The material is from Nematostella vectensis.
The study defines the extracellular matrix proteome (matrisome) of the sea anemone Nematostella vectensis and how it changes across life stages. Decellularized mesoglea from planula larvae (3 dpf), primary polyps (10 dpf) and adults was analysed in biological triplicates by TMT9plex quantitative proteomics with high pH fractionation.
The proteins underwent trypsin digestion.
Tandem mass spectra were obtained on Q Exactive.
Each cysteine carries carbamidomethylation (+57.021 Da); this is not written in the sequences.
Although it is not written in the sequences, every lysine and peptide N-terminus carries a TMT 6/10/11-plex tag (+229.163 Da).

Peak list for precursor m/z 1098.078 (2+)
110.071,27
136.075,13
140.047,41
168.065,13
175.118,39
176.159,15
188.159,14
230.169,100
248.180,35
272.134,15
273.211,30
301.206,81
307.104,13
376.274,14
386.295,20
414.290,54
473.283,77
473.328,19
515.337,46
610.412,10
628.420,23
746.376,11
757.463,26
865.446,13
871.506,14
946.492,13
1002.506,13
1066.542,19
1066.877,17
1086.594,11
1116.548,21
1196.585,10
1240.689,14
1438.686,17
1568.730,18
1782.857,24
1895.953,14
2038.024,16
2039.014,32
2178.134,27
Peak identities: 175.118 -> y1; 473.283 -> y4; 746.376 -> y7; 946.492 -> y9; 1196.585 -> y11; 1438.686 -> y13; 301.206 -> b1; 414.290 -> b2; 515.337 -> b3; 628.420 -> b4; 757.463 -> b5; 871.506 -> b6; 1086.594 -> b8; 272.134 -> y2-NH3; 610.412 -> b4-H2O; 273.211 -> a1; 386.295 -> a2; 136.075 -> immonium Y; 230.169 -> whole tag
Peptide matches:
  AITLENQSYSITGDIANR, probability 0.99
PTMs: only the fixed ones
Elemental formula: C91[13C]4H156N25[15N]O33
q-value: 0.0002
Protein match: Uncharacterized protein (NEMVEDRAFT_v1g238452, A7RI49)
Residues: 399-416
Species: Nematostella vectensis